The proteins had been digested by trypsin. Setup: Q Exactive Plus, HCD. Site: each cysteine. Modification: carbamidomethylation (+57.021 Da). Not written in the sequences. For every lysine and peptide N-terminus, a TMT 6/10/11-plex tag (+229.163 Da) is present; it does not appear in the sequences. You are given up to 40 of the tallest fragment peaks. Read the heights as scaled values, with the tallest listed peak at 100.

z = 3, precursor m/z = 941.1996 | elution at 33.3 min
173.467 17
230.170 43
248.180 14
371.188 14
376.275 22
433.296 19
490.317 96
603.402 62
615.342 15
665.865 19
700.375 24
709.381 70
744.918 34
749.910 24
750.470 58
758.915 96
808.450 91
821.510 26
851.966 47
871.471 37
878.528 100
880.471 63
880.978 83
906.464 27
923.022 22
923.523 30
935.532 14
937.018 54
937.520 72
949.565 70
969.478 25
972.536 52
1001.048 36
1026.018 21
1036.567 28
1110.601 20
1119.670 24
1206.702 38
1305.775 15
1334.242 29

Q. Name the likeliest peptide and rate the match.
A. EEEKPSATSVVSGLAGAFLGGK - secure, 99%

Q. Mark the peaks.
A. 230.170 cleaved tag, 376.275 y1, 433.296 y2, 490.317 y3, 603.402 y4, 615.342 b7^2, 665.865 b8^2, 700.375 b9-18^2, 709.381 b9^2, 749.910 b10-18^2, 750.470 y5, 758.915 b10^2, 808.450 b11^2, 821.510 y6, 851.966 b12^2, 871.471 b13-18^2, 878.528 y7, 880.471 b13^2, 880.978 b13^2 M+1, 935.532 precursor-17^3, 937.018 b14^2, 937.520 b14^2 M+1, 949.565 y8, 972.536 b15^2, 1001.048 b16^2, 1036.567 b17^2, 1119.670 y10, 1206.702 y11, 1305.775 y12

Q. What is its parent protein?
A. Uncharacterized protein (CTHT_0035080, G0S6P1, Chaetomium thermophilum), residues 113 to 134.